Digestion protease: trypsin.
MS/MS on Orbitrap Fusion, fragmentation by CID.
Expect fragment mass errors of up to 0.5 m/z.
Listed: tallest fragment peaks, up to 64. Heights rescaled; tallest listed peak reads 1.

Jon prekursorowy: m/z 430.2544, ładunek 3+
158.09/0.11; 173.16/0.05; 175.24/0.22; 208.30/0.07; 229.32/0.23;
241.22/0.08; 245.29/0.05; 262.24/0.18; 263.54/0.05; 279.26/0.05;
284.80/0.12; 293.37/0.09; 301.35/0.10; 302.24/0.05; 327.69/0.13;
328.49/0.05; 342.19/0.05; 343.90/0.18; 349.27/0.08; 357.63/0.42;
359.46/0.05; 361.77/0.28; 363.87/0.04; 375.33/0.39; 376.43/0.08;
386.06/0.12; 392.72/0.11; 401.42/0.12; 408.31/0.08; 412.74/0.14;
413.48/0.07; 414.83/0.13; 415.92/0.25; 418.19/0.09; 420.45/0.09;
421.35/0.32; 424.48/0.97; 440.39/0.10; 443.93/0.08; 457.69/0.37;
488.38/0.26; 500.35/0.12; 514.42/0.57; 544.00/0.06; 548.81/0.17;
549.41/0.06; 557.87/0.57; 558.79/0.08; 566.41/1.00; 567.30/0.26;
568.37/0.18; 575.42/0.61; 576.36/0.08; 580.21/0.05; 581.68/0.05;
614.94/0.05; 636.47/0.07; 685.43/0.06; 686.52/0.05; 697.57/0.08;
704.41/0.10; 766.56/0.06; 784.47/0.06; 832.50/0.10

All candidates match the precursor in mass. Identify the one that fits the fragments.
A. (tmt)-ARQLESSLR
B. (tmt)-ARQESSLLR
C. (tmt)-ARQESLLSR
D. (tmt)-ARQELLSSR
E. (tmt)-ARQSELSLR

The answer is C. Looking at matched b and y ions, we get 10 for A, 12 for B, 15 for C, 13 for D and 11 for E.

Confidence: 0.99
Annotated peaks: 175.24 -> y1; 229.32 -> b2²⁺; 262.24 -> y2; 279.26 -> y5-H2O²⁺; 293.37 -> b3²⁺; 301.35 -> b1; 343.90 -> y6-H2O²⁺; 357.63 -> b4²⁺; 375.33 -> y3; 376.43 -> y3 M+1; 401.42 -> b5²⁺; 424.48 -> precursor-H2O³⁺; 440.39 -> b2-NH3; 457.69 -> b6²⁺; 488.38 -> y4; 514.42 -> b7²⁺; 557.87 -> b8²⁺; 575.42 -> y5; 576.36 -> y5 M+1; 704.41 -> y6; 784.47 -> b5-NH3; 832.50 -> y7